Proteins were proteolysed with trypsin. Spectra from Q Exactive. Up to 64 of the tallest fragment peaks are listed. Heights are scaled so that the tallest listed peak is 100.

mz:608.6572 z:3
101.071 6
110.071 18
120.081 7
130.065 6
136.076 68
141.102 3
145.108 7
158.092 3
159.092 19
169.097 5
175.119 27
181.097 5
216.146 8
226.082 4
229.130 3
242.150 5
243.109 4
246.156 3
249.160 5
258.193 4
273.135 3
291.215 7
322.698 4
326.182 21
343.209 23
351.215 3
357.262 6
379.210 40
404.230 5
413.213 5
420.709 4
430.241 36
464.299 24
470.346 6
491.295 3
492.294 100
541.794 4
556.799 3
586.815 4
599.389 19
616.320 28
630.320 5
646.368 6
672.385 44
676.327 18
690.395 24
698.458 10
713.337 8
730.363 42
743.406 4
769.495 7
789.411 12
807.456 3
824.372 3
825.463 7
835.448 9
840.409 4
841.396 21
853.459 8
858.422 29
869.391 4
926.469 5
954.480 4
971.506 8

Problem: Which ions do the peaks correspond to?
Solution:
m/z 175.119: y1 +R
m/z 246.156: y2 +A
m/z 343.209: y3 +P
m/z 430.241: y4 +S
m/z 616.320: y5 +W
m/z 730.363: y6 +N
m/z 858.422: y7 +Q
m/z 971.506: y8 +L
m/z 216.146: b1 +[iTRAQ4plex]-A
m/z 379.210: b2 +Y
m/z 492.294: b3 +L
m/z 690.395: b5 +PT
m/z 853.459: b6 +Y
m/z 158.092: y1-NH3
m/z 229.130: y2-NH3
m/z 326.182: y3-NH3
m/z 413.213: y4-NH3
m/z 713.337: y6-NH3
m/z 840.409: y7-H2O
m/z 841.396: y7-NH3
m/z 420.709: y7-H2O^2
m/z 954.480: y8-NH3
m/z 672.385: b5-H2O
m/z 835.448: b6-H2O
m/z 351.215: a2
m/z 464.299: a3
m/z 825.463: a6
m/z 141.102: internal PA-CO
m/z 169.097: internal PA
m/z 242.150: internal LQ
m/z 243.109: internal QN
m/z 101.071: Imm-Q
m/z 136.076: Imm-Y
m/z 159.092: Imm-W
m/z 145.108: cleaved tag

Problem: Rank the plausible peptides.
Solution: [iTRAQ4plex]-AYLPTYLQNWSPAR [99%]

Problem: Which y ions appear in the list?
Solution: y1, y2, y3, y4, y5, y6, y7 and y8.

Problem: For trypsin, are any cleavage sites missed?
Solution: Missed cleavages: none.